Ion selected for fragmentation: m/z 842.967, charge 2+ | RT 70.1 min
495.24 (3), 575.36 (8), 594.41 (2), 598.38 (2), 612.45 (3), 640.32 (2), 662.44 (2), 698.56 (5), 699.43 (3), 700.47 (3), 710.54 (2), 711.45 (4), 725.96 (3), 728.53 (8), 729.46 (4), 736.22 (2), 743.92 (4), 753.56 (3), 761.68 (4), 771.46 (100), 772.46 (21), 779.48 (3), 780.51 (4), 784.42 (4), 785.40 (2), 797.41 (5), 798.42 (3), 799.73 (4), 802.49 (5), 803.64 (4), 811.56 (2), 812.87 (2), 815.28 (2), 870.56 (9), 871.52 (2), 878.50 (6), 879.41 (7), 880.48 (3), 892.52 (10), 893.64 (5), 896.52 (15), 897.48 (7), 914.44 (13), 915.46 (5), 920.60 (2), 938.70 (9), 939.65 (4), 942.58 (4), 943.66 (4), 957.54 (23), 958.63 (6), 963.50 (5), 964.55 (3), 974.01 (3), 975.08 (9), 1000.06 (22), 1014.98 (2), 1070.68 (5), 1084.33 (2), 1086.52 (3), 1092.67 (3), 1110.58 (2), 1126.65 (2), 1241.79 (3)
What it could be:
1. VVSTGGNISVPVGRETL - 99%
Modified residues: none
Formula: C72H125N21O25
Calculated mass: 1683.9155 Da
Share of listed intensity explained: 56%
Cleavages seen: 6 of 16
Neutral mass: 1683.919 Da
Cleavage: one end was not made by the enzyme
Peak annotations: 771.46: y7, 957.54: y9, 772.46: y7 isotope, 896.52: b10-H2O, 914.44: b10, 870.56: y8, 575.36: y5, 728.53: b8, 958.63: y9 isotope, 1070.68: y10, 797.41: b9-H2O, 915.46: b10 isotope, 711.45: b8-NH3, 729.46: b8 isotope, 1092.67: b12-H2O, 753.56: y7-H2O, 1241.79: y12, 598.38: b7-NH3, 1110.58: b12, 871.52: y8 isotope

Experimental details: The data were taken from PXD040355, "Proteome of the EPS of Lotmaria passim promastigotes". The study characterises the protein composition of extracellular polymeric substances (EPS) with extracellular vesicles secreted by promastigotes of the honeybee trypanosomatid parasite Lotmaria passim. EPS from late-log cultures was collected by ultracentrifugation and profiled by LC-MS/MS, and the protein list was compared with published vesicle proteomes of other trypanosomatids. Late-log promastigotes were incubated 16 h in serum-free BHT. The supernatant was filtered and ultracentrifuged at 100,000 x g. The pellet was concentrated by short SDS-PAGE, in-gel trypsin digested, desalted on C18, and analysed by reversed-phase LC-MS/MS on an LTQ Orbitrap Velos. Recorded for this sample: organism: Lotmaria passim; material: extracellular polymeric substances with extracellular vesicles from promastigotes; time: late-log phase; extract: 100,000 x g ultracentrifugation pellet, in-gel trypsin digest. Digestion: trypsin. Measured on LTQ Orbitrap Velos (CID). Fragments were measured at unit resolution, so match them within 0.5 m/z.